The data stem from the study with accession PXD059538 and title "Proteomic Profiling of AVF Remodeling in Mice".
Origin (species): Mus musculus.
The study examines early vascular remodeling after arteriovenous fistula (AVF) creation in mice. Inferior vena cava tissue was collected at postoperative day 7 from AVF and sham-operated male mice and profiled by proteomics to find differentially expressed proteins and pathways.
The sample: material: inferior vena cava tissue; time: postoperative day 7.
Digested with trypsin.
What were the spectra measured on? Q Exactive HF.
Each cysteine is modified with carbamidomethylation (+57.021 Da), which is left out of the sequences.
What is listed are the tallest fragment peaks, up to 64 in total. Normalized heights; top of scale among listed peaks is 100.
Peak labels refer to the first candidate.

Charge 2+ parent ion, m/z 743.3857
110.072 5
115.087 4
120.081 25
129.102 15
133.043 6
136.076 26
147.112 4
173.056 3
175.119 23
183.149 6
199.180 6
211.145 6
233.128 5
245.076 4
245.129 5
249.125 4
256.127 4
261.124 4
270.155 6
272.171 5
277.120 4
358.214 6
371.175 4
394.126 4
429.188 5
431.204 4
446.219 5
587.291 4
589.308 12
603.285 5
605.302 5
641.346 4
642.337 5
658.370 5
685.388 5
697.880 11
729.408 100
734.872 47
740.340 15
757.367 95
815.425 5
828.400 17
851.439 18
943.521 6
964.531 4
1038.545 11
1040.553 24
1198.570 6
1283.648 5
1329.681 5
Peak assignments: {"y1+": 175.12, "y5+": 658.37, "y6+": 729.41, "y9+": 1040.55, "y12+": 1329.68, "b4+": 446.22, "b6+": 642.34, "b7+": 757.37, "b8+": 828.40, "b10+": 1038.55, "b11+": 1198.57, "y3-NH3+": 431.20, "y5-NH3+": 641.35, "b4-NH3+": 429.19, "b7-NH3+": 740.34, "precursor-NH3++": 734.87, "int(PL-CO)": 183.15, "int(PL)": 211.15, "int(PLC)": 371.18, "imm C(cam)": 133.04}
Best hit: RSAMPVDAPLCLR, near certain, 99%
Modifications: only the fixed ones
Formula: C62H108N20O18S2
Calculated mass: 1484.7592 Da
Share of listed intensity explained: 64%
Backbone bonds with an ion: 8 of 12
Taxon: Mus musculus
Neutral mass: 1484.757 Da
Residues whose order the peaks leave open: S2-M4, P5-V6, P9-L10